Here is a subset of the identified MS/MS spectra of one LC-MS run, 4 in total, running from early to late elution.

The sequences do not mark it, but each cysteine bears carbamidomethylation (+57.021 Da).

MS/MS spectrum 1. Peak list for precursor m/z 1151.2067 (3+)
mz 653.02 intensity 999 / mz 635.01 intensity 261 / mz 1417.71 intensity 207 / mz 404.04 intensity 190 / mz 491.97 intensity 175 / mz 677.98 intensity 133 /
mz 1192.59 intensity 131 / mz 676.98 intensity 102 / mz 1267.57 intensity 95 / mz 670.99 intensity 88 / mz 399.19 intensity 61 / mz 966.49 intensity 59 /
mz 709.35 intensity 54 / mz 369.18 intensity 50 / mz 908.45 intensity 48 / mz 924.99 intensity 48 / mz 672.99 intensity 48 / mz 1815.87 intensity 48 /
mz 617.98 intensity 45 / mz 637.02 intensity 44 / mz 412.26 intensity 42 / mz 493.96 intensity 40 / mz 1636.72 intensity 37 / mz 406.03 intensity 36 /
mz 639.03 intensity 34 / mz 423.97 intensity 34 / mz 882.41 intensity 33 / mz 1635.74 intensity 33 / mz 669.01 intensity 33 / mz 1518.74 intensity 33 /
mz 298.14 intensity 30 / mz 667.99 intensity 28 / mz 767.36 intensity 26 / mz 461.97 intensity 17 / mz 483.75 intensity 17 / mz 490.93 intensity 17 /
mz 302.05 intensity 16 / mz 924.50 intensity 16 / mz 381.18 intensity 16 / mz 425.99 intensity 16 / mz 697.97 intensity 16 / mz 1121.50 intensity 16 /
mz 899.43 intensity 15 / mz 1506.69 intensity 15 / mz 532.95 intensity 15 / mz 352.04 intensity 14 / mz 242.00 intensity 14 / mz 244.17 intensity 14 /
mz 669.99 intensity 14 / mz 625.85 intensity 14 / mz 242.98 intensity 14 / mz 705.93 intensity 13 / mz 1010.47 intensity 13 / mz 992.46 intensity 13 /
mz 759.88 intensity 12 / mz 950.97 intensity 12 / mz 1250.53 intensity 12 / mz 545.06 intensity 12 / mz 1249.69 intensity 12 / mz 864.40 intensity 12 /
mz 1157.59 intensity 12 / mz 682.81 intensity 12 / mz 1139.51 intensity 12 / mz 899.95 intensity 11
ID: EPAAEQQQQEQPAAEPEATPQPEPQAEEPAPK as its M+1 isotope [0.90]
Intensity explained: 28%; Observed mass: 3450.598 Da (M+1 peak); Stretches of unproven order: E1-A3, E5-Q8, P12-A14, P16-A18, P20-Q21, P22-E23, P24-E28, P29-A30, P31-K32
Annotation:
mz 653.02 intensity 999 <unassigned> / mz 635.01 intensity 261 <unassigned> / mz 1417.71 intensity 207 <y13> / mz 404.04 intensity 190 <unassigned> / mz 491.97 intensity 175 <unassigned> / mz 677.98 intensity 133 <unassigned> /
mz 1192.59 intensity 131 <y11> / mz 676.98 intensity 102 <unassigned> / mz 1267.57 intensity 95 <b11> / mz 670.99 intensity 88 <unassigned> / mz 399.19 intensity 61 <PEAT internal> / mz 966.49 intensity 59 <y9> /
mz 709.35 intensity 54 <y13++> / mz 369.18 intensity 50 <b4> / mz 908.45 intensity 48 <y17++> / mz 924.99 intensity 48 <unassigned> / mz 672.99 intensity 48 <unassigned> / mz 1815.87 intensity 48 <y17> /
mz 617.98 intensity 45 <unassigned> / mz 637.02 intensity 44 <unassigned> / mz 412.26 intensity 42 <y4> / mz 493.96 intensity 40 <unassigned> / mz 1636.72 intensity 37 <unassigned> / mz 406.03 intensity 36 <unassigned> /
mz 639.03 intensity 34 <unassigned> / mz 423.97 intensity 34 <unassigned> / mz 882.41 intensity 33 <b8> / mz 1635.74 intensity 33 <b15> / mz 669.01 intensity 33 <unassigned> / mz 1518.74 intensity 33 <y14> /
mz 298.14 intensity 30 <b3> / mz 667.99 intensity 28 <unassigned> / mz 767.36 intensity 26 <unassigned> / mz 461.97 intensity 17 <unassigned> / mz 483.75 intensity 17 <y9++> / mz 490.93 intensity 17 <unassigned> /
mz 302.05 intensity 16 <unassigned> / mz 924.50 intensity 16 <unassigned> / mz 381.18 intensity 16 <unassigned> / mz 425.99 intensity 16 <unassigned> / mz 697.97 intensity 16 <unassigned> / mz 1121.50 intensity 16 <b10-H2O> /
mz 899.43 intensity 15 <unassigned> / mz 1506.69 intensity 15 <b14> / mz 532.95 intensity 15 <unassigned> / mz 352.04 intensity 14 <unassigned> / mz 242.00 intensity 14 <unassigned> / mz 244.17 intensity 14 <y2> /
mz 669.99 intensity 14 <unassigned> / mz 625.85 intensity 14 <unassigned> / mz 242.98 intensity 14 <unassigned> / mz 705.93 intensity 13 <unassigned> / mz 1010.47 intensity 13 <b9> / mz 992.46 intensity 13 <b9-H2O> /
mz 759.88 intensity 12 <y14++> / mz 950.97 intensity 12 <unassigned> / mz 1250.53 intensity 12 <b11-NH3> / mz 545.06 intensity 12 <unassigned> / mz 1249.69 intensity 12 <unassigned> / mz 864.40 intensity 12 <b8-H2O> /
mz 1157.59 intensity 12 <unassigned> / mz 682.81 intensity 12 <unassigned> / mz 1139.51 intensity 12 <b10> / mz 899.95 intensity 11 <unassigned>

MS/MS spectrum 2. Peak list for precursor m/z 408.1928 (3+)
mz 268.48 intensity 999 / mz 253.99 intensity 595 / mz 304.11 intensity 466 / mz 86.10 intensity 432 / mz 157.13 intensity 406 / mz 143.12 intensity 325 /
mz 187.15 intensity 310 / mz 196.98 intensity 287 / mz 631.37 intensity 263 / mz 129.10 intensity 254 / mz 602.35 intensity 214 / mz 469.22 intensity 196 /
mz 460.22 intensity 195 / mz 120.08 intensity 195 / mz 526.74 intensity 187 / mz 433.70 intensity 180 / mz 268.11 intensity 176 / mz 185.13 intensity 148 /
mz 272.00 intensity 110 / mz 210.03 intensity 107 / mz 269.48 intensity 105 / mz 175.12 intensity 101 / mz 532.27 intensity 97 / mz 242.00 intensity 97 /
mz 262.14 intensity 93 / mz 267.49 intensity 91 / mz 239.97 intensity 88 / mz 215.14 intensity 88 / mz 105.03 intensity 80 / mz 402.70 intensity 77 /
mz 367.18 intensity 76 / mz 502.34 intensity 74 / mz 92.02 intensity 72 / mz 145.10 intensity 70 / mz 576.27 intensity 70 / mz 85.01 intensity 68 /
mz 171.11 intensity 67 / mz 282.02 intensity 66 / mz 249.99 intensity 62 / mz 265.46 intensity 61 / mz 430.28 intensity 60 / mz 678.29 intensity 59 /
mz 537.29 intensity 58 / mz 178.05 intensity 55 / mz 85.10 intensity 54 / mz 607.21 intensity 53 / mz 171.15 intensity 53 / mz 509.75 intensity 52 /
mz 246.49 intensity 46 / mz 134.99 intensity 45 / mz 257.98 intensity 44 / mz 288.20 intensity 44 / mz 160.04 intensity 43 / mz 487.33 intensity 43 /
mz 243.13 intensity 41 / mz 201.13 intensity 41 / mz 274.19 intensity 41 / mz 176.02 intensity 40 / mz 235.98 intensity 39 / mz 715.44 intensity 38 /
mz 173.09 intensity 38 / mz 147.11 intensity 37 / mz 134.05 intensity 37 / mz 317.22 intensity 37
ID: AVDAPDIAAVKD plus a calcium ion in place of two protons (+37.947 Da), site not determined [0.90]
Observed mass: 1221.557 Da
Annotation:
mz 268.48 intensity 999 <unassigned> / mz 253.99 intensity 595 <unassigned> / mz 304.11 intensity 466 <unassigned> / mz 86.10 intensity 432 <Imm-L/I> / mz 157.13 intensity 406 <unassigned> / mz 143.12 intensity 325 <a2> /
mz 187.15 intensity 310 <unassigned> / mz 196.98 intensity 287 <unassigned> / mz 631.37 intensity 263 <unassigned> / mz 129.10 intensity 254 <unassigned> / mz 602.35 intensity 214 <unassigned> / mz 469.22 intensity 196 <y9++> /
mz 460.22 intensity 195 <y9-H2O++> / mz 120.08 intensity 195 <unassigned> / mz 526.74 intensity 187 <y10++> / mz 433.70 intensity 180 <y8++> / mz 268.11 intensity 176 <unassigned> / mz 185.13 intensity 148 <unassigned> /
mz 272.00 intensity 110 <unassigned> / mz 210.03 intensity 107 <unassigned> / mz 269.48 intensity 105 <unassigned> / mz 175.12 intensity 101 <unassigned> / mz 532.27 intensity 97 <unassigned> / mz 242.00 intensity 97 <unassigned> /
mz 262.14 intensity 93 <y2> / mz 267.49 intensity 91 <unassigned> / mz 239.97 intensity 88 <unassigned> / mz 215.14 intensity 88 <unassigned> / mz 105.03 intensity 80 <unassigned> / mz 402.70 intensity 77 <unassigned> /
mz 367.18 intensity 76 <unassigned> / mz 502.34 intensity 74 <unassigned> / mz 92.02 intensity 72 <unassigned> / mz 145.10 intensity 70 <unassigned> / mz 576.27 intensity 70 <y11++> / mz 85.01 intensity 68 <unassigned> /
mz 171.11 intensity 67 <b2> / mz 282.02 intensity 66 <unassigned> / mz 249.99 intensity 62 <unassigned> / mz 265.46 intensity 61 <unassigned> / mz 430.28 intensity 60 <unassigned> / mz 678.29 intensity 59 <unassigned> /
mz 537.29 intensity 58 <unassigned> / mz 178.05 intensity 55 <unassigned> / mz 85.10 intensity 54 <unassigned> / mz 607.21 intensity 53 <b6> / mz 171.15 intensity 53 <unassigned> / mz 509.75 intensity 52 <unassigned> /
mz 246.49 intensity 46 <unassigned> / mz 134.99 intensity 45 <unassigned> / mz 257.98 intensity 44 <unassigned> / mz 288.20 intensity 44 <unassigned> / mz 160.04 intensity 43 <unassigned> / mz 487.33 intensity 43 <unassigned> /
mz 243.13 intensity 41 <unassigned> / mz 201.13 intensity 41 <unassigned> / mz 274.19 intensity 41 <unassigned> / mz 176.02 intensity 40 <unassigned> / mz 235.98 intensity 39 <unassigned> / mz 715.44 intensity 38 <unassigned> /
mz 173.09 intensity 38 <unassigned> / mz 147.11 intensity 37 <unassigned> / mz 134.05 intensity 37 <y1> / mz 317.22 intensity 37 <unassigned>

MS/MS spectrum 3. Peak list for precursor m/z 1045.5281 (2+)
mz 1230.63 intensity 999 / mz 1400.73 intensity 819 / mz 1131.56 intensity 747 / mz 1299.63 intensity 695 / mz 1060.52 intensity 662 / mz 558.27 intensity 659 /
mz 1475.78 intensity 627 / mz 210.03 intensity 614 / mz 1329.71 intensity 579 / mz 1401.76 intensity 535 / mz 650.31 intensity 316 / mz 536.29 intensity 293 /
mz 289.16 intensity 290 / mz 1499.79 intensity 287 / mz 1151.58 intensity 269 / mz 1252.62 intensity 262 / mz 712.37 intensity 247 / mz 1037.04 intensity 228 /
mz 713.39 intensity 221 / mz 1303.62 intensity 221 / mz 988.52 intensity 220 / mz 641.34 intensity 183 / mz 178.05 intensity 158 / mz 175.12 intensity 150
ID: FQEGQVAVVAGFQGIGPDNR as its M+1 isotope [0.90]
Intensity explained: 51%; Observed mass: 2089.042 Da (M+1 peak); Stretches of unproven order: F1-Q5, G11-I15, G16-D18
Annotation:
mz 1230.63 intensity 999 <y12> / mz 1400.73 intensity 819 <y14> / mz 1131.56 intensity 747 <y11> / mz 1299.63 intensity 695 <unassigned> / mz 1060.52 intensity 662 <y10> / mz 558.27 intensity 659 <y5> /
mz 1475.78 intensity 627 <unassigned> / mz 210.03 intensity 614 <unassigned> / mz 1329.71 intensity 579 <y13> / mz 1401.76 intensity 535 <unassigned> / mz 650.31 intensity 316 <unassigned> / mz 536.29 intensity 293 <unassigned> /
mz 289.16 intensity 290 <y2> / mz 1499.79 intensity 287 <y15> / mz 1151.58 intensity 269 <unassigned> / mz 1252.62 intensity 262 <unassigned> / mz 712.37 intensity 247 <unassigned> / mz 1037.04 intensity 228 <unassigned> /
mz 713.39 intensity 221 <unassigned> / mz 1303.62 intensity 221 <unassigned> / mz 988.52 intensity 220 <unassigned> / mz 641.34 intensity 183 <unassigned> / mz 178.05 intensity 158 <unassigned> / mz 175.12 intensity 150 <y1>

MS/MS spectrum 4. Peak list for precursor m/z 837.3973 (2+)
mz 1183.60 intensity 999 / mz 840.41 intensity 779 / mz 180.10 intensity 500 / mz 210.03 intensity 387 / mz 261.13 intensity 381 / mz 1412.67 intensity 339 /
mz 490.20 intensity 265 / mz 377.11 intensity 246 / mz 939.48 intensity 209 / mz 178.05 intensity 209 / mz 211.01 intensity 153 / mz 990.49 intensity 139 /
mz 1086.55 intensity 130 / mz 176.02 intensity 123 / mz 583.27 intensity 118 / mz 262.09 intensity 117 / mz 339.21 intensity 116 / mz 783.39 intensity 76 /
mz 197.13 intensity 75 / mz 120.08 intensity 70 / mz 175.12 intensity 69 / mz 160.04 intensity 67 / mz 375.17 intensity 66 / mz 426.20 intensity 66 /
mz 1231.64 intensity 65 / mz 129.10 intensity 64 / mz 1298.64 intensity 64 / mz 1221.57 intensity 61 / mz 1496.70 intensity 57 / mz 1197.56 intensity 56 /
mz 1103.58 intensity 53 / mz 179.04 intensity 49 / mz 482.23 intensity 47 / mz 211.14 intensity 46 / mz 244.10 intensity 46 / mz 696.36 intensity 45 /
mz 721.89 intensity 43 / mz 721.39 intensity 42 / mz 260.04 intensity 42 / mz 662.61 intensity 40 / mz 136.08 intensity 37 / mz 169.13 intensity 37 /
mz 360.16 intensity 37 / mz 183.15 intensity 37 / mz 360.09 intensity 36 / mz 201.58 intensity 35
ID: IM[Oxidation]NDPFVGSLTFCR as its M+1 isotope [0.99]
Intensity explained: 62%; Observed mass: 1672.780 Da (M+1 peak); Stretches of unproven order: I1-M2, F12-C13
Annotation:
mz 1183.60 intensity 999 <y10> / mz 840.41 intensity 779 <y7> / mz 180.10 intensity 500 <unassigned> / mz 210.03 intensity 387 <unassigned> / mz 261.13 intensity 381 <b2> / mz 1412.67 intensity 339 <y12> /
mz 490.20 intensity 265 <b4> / mz 377.11 intensity 246 <M[Oxidation]ND internal> / mz 939.48 intensity 209 <y8> / mz 178.05 intensity 209 <unassigned> / mz 211.01 intensity 153 <unassigned> / mz 990.49 intensity 139 <unassigned> /
mz 1086.55 intensity 130 <y9> / mz 176.02 intensity 123 <unassigned> / mz 583.27 intensity 118 <y4> / mz 262.09 intensity 117 <M[Oxidation]N internal> / mz 339.21 intensity 116 <unassigned> / mz 783.39 intensity 76 <y6> /
mz 197.13 intensity 75 <b2-CH4SO> / mz 120.08 intensity 70 <Imm-F> / mz 175.12 intensity 69 <y1> / mz 160.04 intensity 67 <unassigned> / mz 375.17 intensity 66 <b3> / mz 426.20 intensity 66 <b4-CH4SO> /
mz 1231.64 intensity 65 <unassigned> / mz 129.10 intensity 64 <unassigned> / mz 1298.64 intensity 64 <y11> / mz 1221.57 intensity 61 <unassigned> / mz 1496.70 intensity 57 <unassigned> / mz 1197.56 intensity 56 <unassigned> /
mz 1103.58 intensity 53 <unassigned> / mz 179.04 intensity 49 <unassigned> / mz 482.23 intensity 47 <y3> / mz 211.14 intensity 46 <unassigned> / mz 244.10 intensity 46 <unassigned> / mz 696.36 intensity 45 <y5> /
mz 721.89 intensity 43 <unassigned> / mz 721.39 intensity 42 <unassigned> / mz 260.04 intensity 42 <unassigned> / mz 662.61 intensity 40 <unassigned> / mz 136.08 intensity 37 <unassigned> / mz 169.13 intensity 37 <unassigned> /
mz 360.16 intensity 37 <unassigned> / mz 183.15 intensity 37 <unassigned> / mz 360.09 intensity 36 <unassigned> / mz 201.58 intensity 35 <unassigned>

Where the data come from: Digest: trypsin. Tandem mass spectra were obtained on Q Exactive.